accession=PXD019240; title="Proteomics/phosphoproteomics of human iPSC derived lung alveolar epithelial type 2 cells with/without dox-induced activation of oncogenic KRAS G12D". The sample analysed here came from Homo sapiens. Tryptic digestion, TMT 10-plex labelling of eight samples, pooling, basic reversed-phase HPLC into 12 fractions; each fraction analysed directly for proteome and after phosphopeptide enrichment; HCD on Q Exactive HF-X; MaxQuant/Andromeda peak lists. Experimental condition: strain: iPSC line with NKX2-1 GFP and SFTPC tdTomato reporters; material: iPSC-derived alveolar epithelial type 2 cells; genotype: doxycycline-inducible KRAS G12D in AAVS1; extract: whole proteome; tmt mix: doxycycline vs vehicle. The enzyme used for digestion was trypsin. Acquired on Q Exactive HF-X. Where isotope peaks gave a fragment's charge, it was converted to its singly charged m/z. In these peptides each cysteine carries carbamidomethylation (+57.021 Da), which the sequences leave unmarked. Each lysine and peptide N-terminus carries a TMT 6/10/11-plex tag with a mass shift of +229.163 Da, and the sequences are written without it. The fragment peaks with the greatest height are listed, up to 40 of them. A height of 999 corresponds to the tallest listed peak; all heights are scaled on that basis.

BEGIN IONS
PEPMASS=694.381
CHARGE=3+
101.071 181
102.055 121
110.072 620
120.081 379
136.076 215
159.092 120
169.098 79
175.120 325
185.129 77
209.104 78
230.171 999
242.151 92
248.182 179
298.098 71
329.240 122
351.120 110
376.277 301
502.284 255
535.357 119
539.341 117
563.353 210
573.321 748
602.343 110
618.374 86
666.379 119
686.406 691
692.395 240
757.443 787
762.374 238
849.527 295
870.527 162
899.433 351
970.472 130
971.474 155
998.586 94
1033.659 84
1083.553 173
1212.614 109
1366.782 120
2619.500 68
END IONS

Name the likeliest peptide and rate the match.
#1 SNAALALQLAHCWLQR (0.99)

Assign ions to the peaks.
101.071 [immonium Q] | 110.072 [immonium H] | 159.092 [immonium W] | 175.120 [y1+] | 185.129 [int(AL)] | 209.104 [int(AH)] | 230.171 [whole tag] | 242.151 [int(LQ)] | 298.098 [int(HC)] | 502.284 [b3+] | 573.321 [b4+] | 602.343 [y4+] | 686.406 [b5+] | 757.443 [b6+] | 762.374 [y5+] | 870.527 [b7+] | 899.433 [y6+] | 970.472 [y7+] | 971.474 [y7+ isotope] | 998.586 [b8+] | 1083.553 [y8+]

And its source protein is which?
Folylpolyglutamate synthase, mitochondrial (FPGS, Q05932), residues 304 to 319.

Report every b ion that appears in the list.
b3, b4, b5, b6, b7 and b8.